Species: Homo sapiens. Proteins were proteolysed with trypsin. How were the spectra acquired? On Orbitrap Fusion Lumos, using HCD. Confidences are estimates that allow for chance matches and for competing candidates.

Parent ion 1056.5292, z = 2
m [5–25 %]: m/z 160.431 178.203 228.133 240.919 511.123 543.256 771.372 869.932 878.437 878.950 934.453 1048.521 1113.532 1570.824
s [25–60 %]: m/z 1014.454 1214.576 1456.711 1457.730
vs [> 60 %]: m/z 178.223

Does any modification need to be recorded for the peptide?
Yes, report a diglycine remnant of ubiquitin on K6.

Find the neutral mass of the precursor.
With 1.00728 as the proton mass, (m/z − 1.00728) × 2 = 2111.044 Da.

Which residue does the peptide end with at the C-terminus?
Arginine (R).

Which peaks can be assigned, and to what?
{"y7+": 771.372, "y9+": 1014.454, "y10+": 1113.532, "y11+": 1214.576, "y12+": 1456.711, "y14++": 878.437, "b2+": 228.133, "b4+": 543.256, "y14-NH3++": 869.932, "y15-NH3++": 934.453}

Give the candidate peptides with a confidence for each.
NLEWLK(+114.04)TVNESHGSVER
Estimated probability: 99%

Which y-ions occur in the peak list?
y7, y9, y10, y11, y12 and y14.